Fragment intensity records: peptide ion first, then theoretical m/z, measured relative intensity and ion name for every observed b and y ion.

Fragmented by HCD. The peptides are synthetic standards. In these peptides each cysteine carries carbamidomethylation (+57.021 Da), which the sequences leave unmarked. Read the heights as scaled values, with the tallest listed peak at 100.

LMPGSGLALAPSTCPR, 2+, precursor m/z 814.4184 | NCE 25
245.132 1 b2
656.344 2 b7
692.356 100 y14^2+
717.335 17 y6
727.381 2 b8
757.876 2 y15^2+
788.372 11 y7
840.465 3 b9
901.456 7 y8
911.502 4 b10
972.493 7 y9
1085.577 2 y10
1142.599 2 y11
1383.705 5 y14

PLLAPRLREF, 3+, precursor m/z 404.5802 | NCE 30
166.086 8 y1
211.144 6 b2
409.238 5 y6^2+
444.756 10 y7^2+
501.298 88 y8^2+
557.840 100 y9^2+
564.314 2 y4

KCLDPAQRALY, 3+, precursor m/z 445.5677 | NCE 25
182.081 48 y1
259.126 4 b4^2+
289.133 1 b2
295.165 4 y2
307.652 27 b5^2+
325.685 3 y5^2+
343.171 5 b6^2+
402.217 4 b3
409.730 12 y7^2+
485.250 8 b8^2+
517.244 67 b4
520.769 36 b9^2+
522.303 13 y4
577.311 100 b10^2+
614.297 19 b5
650.362 74 y5
685.334 6 b6
721.399 7 y6
818.452 1 y7

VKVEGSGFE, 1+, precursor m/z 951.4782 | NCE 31
148.060 26 y1
228.171 84 b2
295.129 52 y2
327.239 47 b3
352.150 23 y3
439.182 21 y4
456.282 100 b4
496.204 35 y5
513.303 34 b5
600.335 52 b6
625.246 74 y6
657.357 55 b7
724.315 49 y7
804.425 84 b8
852.410 71 y8

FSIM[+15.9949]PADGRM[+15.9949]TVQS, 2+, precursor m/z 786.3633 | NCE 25
234.108 23 y2
235.108 9 b2
333.177 2 y3
348.192 21 b3
495.227 66 b4
496.237 10 b9^2+
539.253 14 y10^2+
581.260 3 y5
592.280 1 b5
612.771 30 y11^2+
620.278 4 b11^2+
663.317 3 b6
669.313 11 y12^2+
669.813 13 b12^2+
712.829 3 y13^2+
733.842 21 b13^2+
737.361 1 y6
778.344 5 b7
794.383 12 y7
909.409 7 y8
980.447 3 y9
1077.499 100 y10
1224.535 9 y11
1239.550 2 b11
1338.618 11 b12

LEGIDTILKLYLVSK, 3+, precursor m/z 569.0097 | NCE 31
147.113 5 y1
234.145 18 y2
243.134 25 b2
300.155 4 b3
333.213 6 y3
425.773 1 y7^2+
446.297 4 y4
538.858 2 y9^2+
589.381 8 y10^2+
609.361 6 y5
629.314 2 b6
646.895 15 y11^2+
703.437 5 y12^2+
722.445 10 y6
731.948 100 y13^2+
742.398 1 b7
796.469 41 y14^2+
850.540 10 y7
963.624 15 y8
983.577 1 b9
1076.708 4 y9
1177.755 2 y10
1292.782 4 y11

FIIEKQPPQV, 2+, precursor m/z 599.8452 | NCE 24
118.086 2 y1
246.145 2 y2
261.160 66 b2
343.198 9 y3
374.244 11 b3
428.750 3 b7^2+
440.250 60 y4
469.769 31 y8^2+
477.276 2 b8^2+
503.286 8 b4
526.311 3 y9^2+
541.306 13 b9^2+
568.309 6 y5
631.381 5 b5
696.404 21 y6
759.440 26 b6
825.446 41 y7
856.493 7 b7
938.531 100 y8
953.545 3 b8
1051.615 2 y9
1081.604 2 b9

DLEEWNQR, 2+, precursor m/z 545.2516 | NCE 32
175.119 13 y1
229.118 52 b2
302.154 4 y4^2+
303.178 11 y2
358.161 13 b3
417.220 31 y3
487.203 6 b4
603.300 66 y4
732.342 73 y5
861.385 100 y6

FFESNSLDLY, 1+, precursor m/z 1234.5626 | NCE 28
182.081 2 y1
295.144 46 b2
410.192 2 y3
424.187 46 b3
511.219 23 b4
625.262 27 b5
712.294 47 b6
811.383 7 y7
825.378 23 b7
940.405 100 b8
1053.489 27 b9

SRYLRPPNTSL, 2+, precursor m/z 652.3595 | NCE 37
132.102 16 y1
219.134 23 y2
244.140 30 b2
320.182 3 y3
407.204 8 b3
492.772 9 b8^2+
520.288 20 b4
531.277 12 y5
543.296 8 b9^2+
586.812 22 b10^2+
608.844 8 y10^2+
628.330 100 y6
676.389 20 b5
784.431 23 y7
870.494 6 b7
897.515 34 y8
1060.579 77 y9